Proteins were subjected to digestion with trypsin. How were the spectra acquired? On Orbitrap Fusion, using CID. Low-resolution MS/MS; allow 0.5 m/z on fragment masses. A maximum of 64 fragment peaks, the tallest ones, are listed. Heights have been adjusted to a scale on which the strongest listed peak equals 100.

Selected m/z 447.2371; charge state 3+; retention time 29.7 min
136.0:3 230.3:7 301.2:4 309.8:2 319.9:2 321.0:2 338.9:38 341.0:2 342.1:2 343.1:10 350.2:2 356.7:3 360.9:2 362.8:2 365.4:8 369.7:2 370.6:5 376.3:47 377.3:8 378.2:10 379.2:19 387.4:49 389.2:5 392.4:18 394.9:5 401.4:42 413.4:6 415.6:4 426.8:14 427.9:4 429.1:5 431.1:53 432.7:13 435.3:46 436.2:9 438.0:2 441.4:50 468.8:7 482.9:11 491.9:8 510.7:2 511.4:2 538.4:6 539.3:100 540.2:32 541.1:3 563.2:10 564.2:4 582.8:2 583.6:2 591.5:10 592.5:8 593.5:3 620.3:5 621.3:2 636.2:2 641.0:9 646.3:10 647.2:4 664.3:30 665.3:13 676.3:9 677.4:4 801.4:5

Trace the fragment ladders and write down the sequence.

With a charge of 3+, the precursor at m/z 447.2371 amounts to 1338.689 Da as a neutral molecule.

y ions, from the C-terminus, starting at water plus a proton (19.018):
y1 376.3: +357.3 = K(+229.16)
y2 539.3: +163.0 = Y
y3 676.3: +137.0 = H
Delta (MH+ - last y): 663.4 = a gap, left open

b fragments, read from the N-terminus, starting with one proton (1.007):
b? 435.3: +434.3 = a gap, left open
b? 563.2: +127.9 = Q
b? 664.3: +101.1 = T
b? 801.4: +137.1 = H
The whole peptide (MH+ - H2O) lies 520.3 above the last b ion, matching a gap that may be K(+229.16) + Y (this step gives no order)

So far the sequence reads [434.3]QTHYK[+229.1629], with masses in place of the unread parts.

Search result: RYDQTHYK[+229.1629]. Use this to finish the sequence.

The gap of 434.3 is RYD, calculated 434.191.
The peptide's calculated mass is 1338.688 Da.

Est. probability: 99%
Identified fragments: y_1 = 376.3; y_2 = 539.3; y_3 = 676.3; y_3(2+) = 338.9; y_4(2+) = 389.2; y_6(2+) = 510.7; b_3 = 435.3; b_4 = 563.2; b_5 = 664.3; b_6 = 801.4; b_6(2+) = 401.4; b_7(2+) = 482.9; b_5-18 = 646.3; precursor-18(3+) = 441.4; Y immonium = 136.0; y_1 M+1 = 377.3; b_3 M+1 = 436.2; y_2 M+1 = 540.2; b_4 M+1 = 564.2; b_5 M+1 = 665.3; y_3 M+1 = 677.4